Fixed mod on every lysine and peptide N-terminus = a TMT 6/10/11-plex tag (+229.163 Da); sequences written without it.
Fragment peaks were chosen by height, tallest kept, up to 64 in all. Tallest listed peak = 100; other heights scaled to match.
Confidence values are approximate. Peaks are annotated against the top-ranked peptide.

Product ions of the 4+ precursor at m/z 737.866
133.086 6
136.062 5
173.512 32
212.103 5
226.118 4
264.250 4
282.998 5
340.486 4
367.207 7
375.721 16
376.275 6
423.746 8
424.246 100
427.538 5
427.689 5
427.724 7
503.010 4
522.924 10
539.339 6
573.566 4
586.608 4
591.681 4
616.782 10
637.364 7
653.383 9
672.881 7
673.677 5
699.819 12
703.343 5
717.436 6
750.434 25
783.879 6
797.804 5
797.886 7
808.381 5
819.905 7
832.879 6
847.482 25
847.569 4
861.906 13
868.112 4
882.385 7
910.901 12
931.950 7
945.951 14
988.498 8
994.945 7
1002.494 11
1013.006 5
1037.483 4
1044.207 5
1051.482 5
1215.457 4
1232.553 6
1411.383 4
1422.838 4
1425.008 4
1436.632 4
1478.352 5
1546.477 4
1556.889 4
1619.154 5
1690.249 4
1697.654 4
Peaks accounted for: y5(2+) = 424.246; y4 = 750.434; y5 = 847.482; y4(2+) = 375.721; b17-98(2+) = 945.951; b15-98(2+) = 861.906; b11-98(2+) = 699.819; b15(2+) = 910.901; b18-98(2+) = 1002.494; b9(2+) = 616.782; y3 = 653.383; b17(2+) = 994.945; b13-98(2+) = 797.886; y4-17(2+) = 367.207; b14(2+) = 882.385; y2 = 539.339; y1 = 376.275; b9 = 1232.553; b5 = 703.343; b18(2+) = 1051.482; int PN = 212.103; int AGP = 226.118
Top candidate: GTAEDEERDPS(ph)PVAGPALPPNYK (confidence 99%)
PTMs: phosphorylation on S11
Calculated mass: 2947.4370 Da
Explained intensity: 56%
Protein's organism: Homo sapiens

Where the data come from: The sample analysed here came from Homo sapiens. Digested with trypsin. Note that the data were acquired on LTQ Orbitrap with HCD fragmentation.